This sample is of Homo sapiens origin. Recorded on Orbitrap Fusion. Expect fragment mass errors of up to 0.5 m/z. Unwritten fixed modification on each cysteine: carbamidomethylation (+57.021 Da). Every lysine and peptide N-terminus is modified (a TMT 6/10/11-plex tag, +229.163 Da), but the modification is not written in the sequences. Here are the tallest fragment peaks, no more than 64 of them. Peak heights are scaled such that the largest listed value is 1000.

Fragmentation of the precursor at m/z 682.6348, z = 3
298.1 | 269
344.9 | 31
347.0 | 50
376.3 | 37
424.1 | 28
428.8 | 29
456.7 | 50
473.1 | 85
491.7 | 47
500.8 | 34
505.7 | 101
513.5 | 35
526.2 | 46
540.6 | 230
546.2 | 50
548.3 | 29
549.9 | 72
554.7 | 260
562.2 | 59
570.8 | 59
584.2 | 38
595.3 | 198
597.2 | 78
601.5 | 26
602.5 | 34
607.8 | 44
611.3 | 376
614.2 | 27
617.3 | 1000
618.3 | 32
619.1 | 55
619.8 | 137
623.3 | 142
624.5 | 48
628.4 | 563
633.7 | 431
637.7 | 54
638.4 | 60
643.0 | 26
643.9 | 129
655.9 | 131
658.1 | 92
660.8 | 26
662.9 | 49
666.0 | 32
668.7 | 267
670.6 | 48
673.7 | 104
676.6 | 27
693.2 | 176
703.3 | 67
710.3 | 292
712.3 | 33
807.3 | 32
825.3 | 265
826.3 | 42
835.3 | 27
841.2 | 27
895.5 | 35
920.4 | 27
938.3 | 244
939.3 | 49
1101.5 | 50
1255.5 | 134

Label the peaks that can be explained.
  623.3 y(5)
  710.3 y(6)
  825.3 y(7)
  938.3 y(8)
  1101.5 y(9)
  1255.5 y(11)
  628.4 y(11)(2+)
  473.1 b(6)(2+)
  554.7 b(7)(2+)
  611.3 b(8)(2+)
  668.7 b(9)(2+)
  807.3 y(7)-18
  920.4 y(8)-18
  662.9 y(12)-98(2+)
  347.0 b(4)-98(2+)
  424.1 b(6)-98(2+)
  505.7 b(7)-98(2+)
  562.2 b(8)-98(2+)
  619.8 b(9)-98(2+) or y(11)-17(2+)
  693.2 b(4)-98 or y(6)-17
  826.3 y(7) isotope
  939.3 y(8) isotope

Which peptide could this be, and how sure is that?
1. RAS[Phospho]S[Phospho]PGYIDSPTYSR (prob. 0.99)

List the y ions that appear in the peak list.
y5, y6, y7, y8, y9 and y11.

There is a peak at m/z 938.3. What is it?
The signal at m/z 938.3 is annotated y(8): the last 8 residues (IDSPTYSR), charge 1+.